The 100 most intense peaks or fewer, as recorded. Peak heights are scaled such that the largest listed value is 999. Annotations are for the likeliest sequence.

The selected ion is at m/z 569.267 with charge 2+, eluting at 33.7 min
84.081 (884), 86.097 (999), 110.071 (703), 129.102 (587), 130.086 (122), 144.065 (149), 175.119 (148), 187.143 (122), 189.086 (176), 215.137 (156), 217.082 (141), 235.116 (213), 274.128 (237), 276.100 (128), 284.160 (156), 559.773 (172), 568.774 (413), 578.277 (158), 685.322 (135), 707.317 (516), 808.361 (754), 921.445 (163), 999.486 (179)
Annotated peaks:
y5	578.277
y6	707.317
y7	808.361
y8	921.445
b2	217.082
y1-H2O	129.102
y1-NH3	130.086
a2	189.086
int(TL-CO)	187.143
int(TL)	215.137
imm(K-NH3)	84.081
imm(L/I)	86.097
Interpretation: DTLTETSNEK (fairly confident)
PTMs: none
Elemental formula: C45H76N12O22
Matched intensity: 64%
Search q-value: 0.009
From protein: Eukaryotic initiation factor 4F subunit p130 (TIF4632, P39936)
Position in protein: 207-216
Taxon: Saccharomyces cerevisiae
Residues whose order the peaks leave open: D1-T2, T6-K10

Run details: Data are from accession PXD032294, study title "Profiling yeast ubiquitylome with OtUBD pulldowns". The sample was prepared from Saccharomyces cerevisiae. Digestion enzyme: trypsin. Analysis was carried out on Q Exactive.